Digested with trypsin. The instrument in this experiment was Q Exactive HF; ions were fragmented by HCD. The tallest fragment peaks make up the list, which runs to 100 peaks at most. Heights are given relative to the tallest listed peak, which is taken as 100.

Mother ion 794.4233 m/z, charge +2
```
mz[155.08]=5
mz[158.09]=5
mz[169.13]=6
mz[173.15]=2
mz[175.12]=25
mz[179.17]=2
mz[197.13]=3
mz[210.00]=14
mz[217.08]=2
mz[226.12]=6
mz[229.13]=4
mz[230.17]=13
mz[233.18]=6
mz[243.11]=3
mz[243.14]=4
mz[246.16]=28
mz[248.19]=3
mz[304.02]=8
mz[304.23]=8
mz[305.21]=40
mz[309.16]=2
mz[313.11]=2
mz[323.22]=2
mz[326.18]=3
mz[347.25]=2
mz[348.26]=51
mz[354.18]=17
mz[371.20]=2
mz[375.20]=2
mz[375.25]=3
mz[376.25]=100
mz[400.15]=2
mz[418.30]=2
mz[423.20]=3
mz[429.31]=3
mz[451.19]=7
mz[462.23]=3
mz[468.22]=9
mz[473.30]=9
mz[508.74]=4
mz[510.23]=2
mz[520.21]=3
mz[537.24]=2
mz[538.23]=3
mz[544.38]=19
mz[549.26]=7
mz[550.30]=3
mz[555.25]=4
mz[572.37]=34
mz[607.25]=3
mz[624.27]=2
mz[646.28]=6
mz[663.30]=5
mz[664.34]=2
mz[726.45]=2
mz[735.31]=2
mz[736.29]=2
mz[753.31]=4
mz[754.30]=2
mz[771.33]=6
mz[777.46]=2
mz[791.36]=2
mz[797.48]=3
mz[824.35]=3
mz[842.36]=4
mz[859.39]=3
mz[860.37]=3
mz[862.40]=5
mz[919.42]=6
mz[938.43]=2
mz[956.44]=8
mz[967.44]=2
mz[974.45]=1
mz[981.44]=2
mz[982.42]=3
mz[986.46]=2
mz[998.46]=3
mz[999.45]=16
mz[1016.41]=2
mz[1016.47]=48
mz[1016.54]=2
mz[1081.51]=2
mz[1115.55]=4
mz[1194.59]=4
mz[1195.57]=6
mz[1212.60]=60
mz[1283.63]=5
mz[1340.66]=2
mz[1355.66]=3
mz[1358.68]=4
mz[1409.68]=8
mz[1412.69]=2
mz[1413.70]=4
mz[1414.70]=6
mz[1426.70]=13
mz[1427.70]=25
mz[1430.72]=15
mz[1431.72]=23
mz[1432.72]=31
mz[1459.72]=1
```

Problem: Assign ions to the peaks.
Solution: y1 = 175.12, y2 = 246.16, y3 = 375.20, y4 = 462.23, y5 = 549.26, y6 = 663.30, y7 = 791.36, y8 = 862.40, y9 = 919.42, y10 = 1016.47, y10(2+) = 508.74, y11 = 1115.55, y12 = 1212.60, b1 = 376.25, b2 = 473.30, b3 = 572.37, b5 = 726.45, b6 = 797.48, y1-NH3 = 158.09, y2-NH3 = 229.13, y6-NH3 = 646.28, y10-H2O = 998.46, y10-NH3 = 999.45, y12-H2O = 1194.59, y12-NH3 = 1195.57, a1 = 348.26, a3 = 544.38, internal-PG = 155.08, internal-PV-CO = 169.13, internal-PV = 197.13, internal-SE = 217.08, internal-PGA = 226.12, internal-QN = 243.11, internal-PGAQ = 354.18, internal-PGAQN = 468.22, internal-PVPGAQ = 550.30, internal-PGAQNS = 555.25, cleaved tag = 305.21

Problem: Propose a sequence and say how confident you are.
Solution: (tmtpro)-APVPGAQNSSEAR
Confidence in the match: 99%

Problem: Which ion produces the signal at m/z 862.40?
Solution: mz=862.40; ion=y8; description=the last 8 residues (AQNSSEAR), charge 1+

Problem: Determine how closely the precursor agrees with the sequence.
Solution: The mass error is -1.1 ppm, as the calculated m/z is 794.4241.

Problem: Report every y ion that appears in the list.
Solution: y1, y2, y3, y4, y5, y6, y7, y8, y9, y10, y11 and y12.

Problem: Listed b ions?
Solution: b1, b2, b3, b5 and b6.